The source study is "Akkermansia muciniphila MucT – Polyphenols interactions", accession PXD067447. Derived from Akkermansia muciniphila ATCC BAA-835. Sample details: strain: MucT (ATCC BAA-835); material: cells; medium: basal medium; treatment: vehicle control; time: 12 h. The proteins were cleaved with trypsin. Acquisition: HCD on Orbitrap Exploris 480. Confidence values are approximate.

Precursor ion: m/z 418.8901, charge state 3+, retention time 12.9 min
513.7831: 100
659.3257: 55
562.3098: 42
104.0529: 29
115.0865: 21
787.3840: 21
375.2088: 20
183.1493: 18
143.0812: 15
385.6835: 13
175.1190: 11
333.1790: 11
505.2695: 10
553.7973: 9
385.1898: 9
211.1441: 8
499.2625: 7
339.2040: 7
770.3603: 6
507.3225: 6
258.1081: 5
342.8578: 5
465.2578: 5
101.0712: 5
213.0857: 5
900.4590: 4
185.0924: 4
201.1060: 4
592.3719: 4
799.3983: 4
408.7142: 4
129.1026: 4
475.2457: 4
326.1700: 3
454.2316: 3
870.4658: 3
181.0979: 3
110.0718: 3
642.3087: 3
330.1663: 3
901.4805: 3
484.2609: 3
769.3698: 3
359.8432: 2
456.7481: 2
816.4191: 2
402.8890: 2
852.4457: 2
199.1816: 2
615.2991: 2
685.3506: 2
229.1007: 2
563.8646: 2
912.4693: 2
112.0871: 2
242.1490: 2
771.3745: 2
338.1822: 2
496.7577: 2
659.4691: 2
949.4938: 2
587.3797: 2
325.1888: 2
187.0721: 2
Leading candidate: MPPLNAYHRR (very strong)
Calculated mass: 1253.6451 Da
Mass error: +2.6 ppm
Explained intensity: 58%
Cleavages seen: 6 of 9
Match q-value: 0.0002
Protein match: KH domain-containing protein (CXT95_09190, A0A2N8HZ16)
Residues: 109-118
Taxon: Akkermansia muciniphila
Observed mass: 1253.648 Da
Stretches of unproven order: N5-Y7, H8-R9
Peaks accounted for:
513.7831: 100 = y8^2
659.3257: 55 = ?
562.3098: 42 = y9^2
104.0529: 29 = M immonium
115.0865: 21 = ?
787.3840: 21 = b7
375.2088: 20 = y9^3
183.1493: 18 = int(PL-CO)
143.0812: 15 = ?
385.6835: 13 = ?
175.1190: 11 = y1
333.1790: 11 = ?
505.2695: 10 = y8-NH3^2
553.7973: 9 = y9-NH3^2
385.1898: 9 = ?
211.1441: 8 = int(PL)
499.2625: 7 = ?
339.2040: 7 = ?
770.3603: 6 = b7-NH3
507.3225: 6 = ?
258.1081: 5 = ?
342.8578: 5 = y8^3
465.2578: 5 = y7^2
101.0712: 5 = ?
213.0857: 5 = ?
900.4590: 4 = ?
185.0924: 4 = ?
201.1060: 4 = a2
592.3719: 4 = ?
799.3983: 4 = y6-NH3
408.7142: 4 = y6^2
129.1026: 4 = ?
475.2457: 4 = ?
326.1700: 3 = ?
454.2316: 3 = ?
870.4658: 3 = ?
181.0979: 3 = ?
110.0718: 3 = H immonium
642.3087: 3 = ?
330.1663: 3 = ?
901.4805: 3 = ?
484.2609: 3 = ?
769.3698: 3 = b7-H2O
359.8432: 2 = ?
456.7481: 2 = y7-NH3^2
816.4191: 2 = y6
402.8890: 2 = ?
852.4457: 2 = ?
199.1816: 2 = ?
615.2991: 2 = ?
685.3506: 2 = y5-NH3
229.1007: 2 = b2
563.8646: 2 = ?
912.4693: 2 = ?
112.0871: 2 = R-NH3 immonium
242.1490: 2 = ?
771.3745: 2 = ?
338.1822: 2 = ?
496.7577: 2 = ?
659.4691: 2 = ?
949.4938: 2 = ?
587.3797: 2 = ?
325.1888: 2 = int(PLN)
187.0721: 2 = ?